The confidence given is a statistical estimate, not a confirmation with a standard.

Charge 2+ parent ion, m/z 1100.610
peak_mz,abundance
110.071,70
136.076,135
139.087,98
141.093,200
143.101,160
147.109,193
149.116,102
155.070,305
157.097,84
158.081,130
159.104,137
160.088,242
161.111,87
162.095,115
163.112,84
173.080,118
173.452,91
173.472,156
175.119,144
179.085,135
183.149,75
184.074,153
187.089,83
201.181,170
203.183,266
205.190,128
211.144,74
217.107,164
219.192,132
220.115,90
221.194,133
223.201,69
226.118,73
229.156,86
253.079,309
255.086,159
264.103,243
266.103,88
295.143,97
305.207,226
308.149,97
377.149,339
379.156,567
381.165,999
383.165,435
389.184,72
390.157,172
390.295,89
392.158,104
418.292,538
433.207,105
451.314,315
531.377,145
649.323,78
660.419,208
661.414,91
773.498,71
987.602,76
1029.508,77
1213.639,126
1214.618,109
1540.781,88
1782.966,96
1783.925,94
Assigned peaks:
m/z 175.119: y1 +R
m/z 1029.508: y9
m/z 1213.639: y11 +AI
m/z 1540.781: y14 +IVD
m/z 1782.966: y16 +IE
m/z 418.292: b1 +(+304.21)-I
m/z 531.377: b2 +I
m/z 660.419: b3 +E
m/z 773.498: b4 +I
m/z 987.602: b6 +VD
m/z 390.295: a1
m/z 110.071: Imm-H
Peptide: (+304.21)-IIEIVDAITTTAQSHQR (prob. 90%)
Modifications: an iTRAQ 8-plex tag on the N-terminus
Molecular formula: C88[13C]7H162N27[15N]O31
Matched intensity: 16%
Backbone bonds with an ion: 7 of 16
Observed mass: 2199.205 Da
Order not shown by the fragments: V5-D6, A7-I8, T9-Q16

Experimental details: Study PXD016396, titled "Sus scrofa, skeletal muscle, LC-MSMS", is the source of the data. The material is from Sus scrofa domesticus. The sample: run type: fraction series; strain: Duroc x Landrace x Large White crossbred; material: longissimus dorsi skeletal muscle; multiplexed diets: control (1.31% lysine), lysine deficiency (0.83% lysine), lysine rescue, pooled reference; fraction: 14. The proteins were cleaved with trypsin. MS instrument: Orbitrap Fusion | fragmentation: HCD.